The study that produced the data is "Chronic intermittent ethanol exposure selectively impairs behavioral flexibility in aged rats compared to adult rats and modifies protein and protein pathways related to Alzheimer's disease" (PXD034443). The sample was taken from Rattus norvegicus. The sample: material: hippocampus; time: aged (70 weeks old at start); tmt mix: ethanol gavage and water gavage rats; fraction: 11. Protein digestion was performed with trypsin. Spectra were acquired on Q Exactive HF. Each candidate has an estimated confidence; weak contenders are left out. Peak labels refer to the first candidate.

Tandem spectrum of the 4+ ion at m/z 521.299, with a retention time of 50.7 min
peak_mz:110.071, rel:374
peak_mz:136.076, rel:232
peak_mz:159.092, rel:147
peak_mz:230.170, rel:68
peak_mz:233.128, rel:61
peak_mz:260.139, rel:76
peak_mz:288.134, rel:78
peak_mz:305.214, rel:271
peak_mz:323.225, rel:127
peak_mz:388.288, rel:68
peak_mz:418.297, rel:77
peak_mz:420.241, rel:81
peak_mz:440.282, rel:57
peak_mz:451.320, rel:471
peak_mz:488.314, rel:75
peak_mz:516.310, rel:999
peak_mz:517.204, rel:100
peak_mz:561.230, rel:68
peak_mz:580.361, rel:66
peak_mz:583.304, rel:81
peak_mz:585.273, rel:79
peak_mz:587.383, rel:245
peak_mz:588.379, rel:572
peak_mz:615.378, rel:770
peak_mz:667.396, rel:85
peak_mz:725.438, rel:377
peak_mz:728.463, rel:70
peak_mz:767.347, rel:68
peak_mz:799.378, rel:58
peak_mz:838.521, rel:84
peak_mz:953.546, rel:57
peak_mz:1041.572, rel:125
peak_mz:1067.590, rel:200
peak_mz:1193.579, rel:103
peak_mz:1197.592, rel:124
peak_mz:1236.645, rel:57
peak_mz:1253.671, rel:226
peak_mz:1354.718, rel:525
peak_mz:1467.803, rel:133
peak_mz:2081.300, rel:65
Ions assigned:
* 110.071 = Imm-H
* 159.092 = Imm-W
* 260.139 = int TW-CO
* 288.134 = int TW
* 305.214 = tag ion
* 451.320 = y1
* 488.314 = a2
* 516.310 = b2
* 517.204 = int TWND
* 587.383 = a3
* 588.379 = y2
* 615.378 = b3
* 725.438 = y3
* 728.463 = b4
* 838.521 = y4
* 953.546 = y5
* 1067.590 = y6
* 1236.645 = y7-NH3
* 1253.671 = y7
* 1354.718 = y8
* 1467.803 = y9
Candidates:
1) (+304.21)-PNVITWNDIHHK(+304.21)	0.99
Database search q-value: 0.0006
Observed mass: 2081.167 Da